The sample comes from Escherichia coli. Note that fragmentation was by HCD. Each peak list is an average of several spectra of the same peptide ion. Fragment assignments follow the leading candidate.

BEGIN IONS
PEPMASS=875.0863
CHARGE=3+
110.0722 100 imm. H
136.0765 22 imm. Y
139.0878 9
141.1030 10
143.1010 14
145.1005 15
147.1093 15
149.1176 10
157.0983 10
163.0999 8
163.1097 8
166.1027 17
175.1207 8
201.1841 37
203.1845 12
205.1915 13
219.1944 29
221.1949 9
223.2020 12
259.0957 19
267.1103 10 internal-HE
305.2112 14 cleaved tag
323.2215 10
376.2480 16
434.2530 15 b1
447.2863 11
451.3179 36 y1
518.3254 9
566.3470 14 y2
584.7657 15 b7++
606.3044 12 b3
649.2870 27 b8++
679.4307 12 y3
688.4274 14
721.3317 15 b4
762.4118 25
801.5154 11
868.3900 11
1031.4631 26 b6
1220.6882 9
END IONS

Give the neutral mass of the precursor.
Evaluating 3 × (m/z − 1.00728) gives 2622.237 Da.

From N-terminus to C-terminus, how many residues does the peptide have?
It has 17 residues.

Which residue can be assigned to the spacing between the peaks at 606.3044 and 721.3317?
Measured gap 115.0273 versus residue mass 115.0269: a match to aspartate (D).

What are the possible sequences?
- [iTRAQ8plex]-EGN[Deamidated]DFYHEMTDSNVIDK[iTRAQ8plex]	confident

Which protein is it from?
ATP synthase subunit beta (atpD, P0ABB4), residues 186 to 202.

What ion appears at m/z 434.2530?
It is b1 at m/z 434.2530: the first residue (E), charge 1+.